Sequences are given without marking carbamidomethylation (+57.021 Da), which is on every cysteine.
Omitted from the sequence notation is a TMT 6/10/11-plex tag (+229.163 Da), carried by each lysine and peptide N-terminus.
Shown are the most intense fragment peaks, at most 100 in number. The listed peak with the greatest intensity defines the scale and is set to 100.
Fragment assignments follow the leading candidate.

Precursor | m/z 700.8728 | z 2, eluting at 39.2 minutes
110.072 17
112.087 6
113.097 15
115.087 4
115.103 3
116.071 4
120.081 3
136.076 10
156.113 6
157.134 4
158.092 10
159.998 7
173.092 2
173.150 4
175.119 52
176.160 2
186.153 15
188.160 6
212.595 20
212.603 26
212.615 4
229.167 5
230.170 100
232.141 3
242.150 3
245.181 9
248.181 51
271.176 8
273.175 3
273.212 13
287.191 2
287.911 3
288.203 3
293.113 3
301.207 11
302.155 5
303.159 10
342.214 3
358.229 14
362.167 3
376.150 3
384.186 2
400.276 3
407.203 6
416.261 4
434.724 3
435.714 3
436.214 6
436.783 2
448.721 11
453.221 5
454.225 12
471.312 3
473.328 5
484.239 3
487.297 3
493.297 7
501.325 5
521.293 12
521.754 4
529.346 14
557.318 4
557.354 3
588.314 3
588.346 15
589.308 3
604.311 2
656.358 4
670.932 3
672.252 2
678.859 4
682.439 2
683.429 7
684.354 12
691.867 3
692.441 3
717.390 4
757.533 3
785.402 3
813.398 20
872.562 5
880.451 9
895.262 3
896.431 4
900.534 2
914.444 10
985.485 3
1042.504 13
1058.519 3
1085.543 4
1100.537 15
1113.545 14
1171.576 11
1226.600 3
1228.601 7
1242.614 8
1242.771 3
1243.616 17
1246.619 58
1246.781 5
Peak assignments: 175.119 y1; 288.203 y2; 416.261 y4; 487.297 y5; 588.346 y6; 717.390 y7; 880.451 y8; 1100.537 y10; 301.207 b1; 358.229 b2; 521.293 b3; 684.354 b4; 813.398 b5; 914.444 b6; 985.485 b7; 1042.504 b8; 1113.545 b9; 158.092 y1-NH3; 271.176 y2-NH3; 342.214 y3-NH3; 896.431 b6-H2O; 273.212 a1; 493.297 a3; 656.358 a4; 785.402 a5; 1085.543 a9; 691.867 p-H2O++; 242.150 GAL internal; 112.087 imm. R-NH3; 136.076 imm. Y; 230.170 whole tag
Proposed sequence: AGYYETAGALR, confident, 99%
Modified residues: only the fixed ones | Theoretical neutral mass: 1399.7299 Da | Mass error: +0.8 ppm | Cleavages seen: 10 of 10 | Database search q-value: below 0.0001 | Taxon: Synechococcus elongatus | Neutral mass: 1399.731 Da | Stretches of unproven order: none

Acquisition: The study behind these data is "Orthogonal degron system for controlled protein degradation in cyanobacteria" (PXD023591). The sample comes from Synechococcus elongatus PCC 7942 = FACHB-805. The study installs and optimizes an orthogonal degron system for inducible, controlled protein degradation in the cyanobacterium Synechococcus elongatus PCC 7942. Proteome-wide effects were assessed by TMT-labelled quantitative proteomics comparing uninduced cultures with cultures induced for 2 h and 4 h, three replicates each, all multiplexed in one run. The peptides come from proteins digested with trypsin.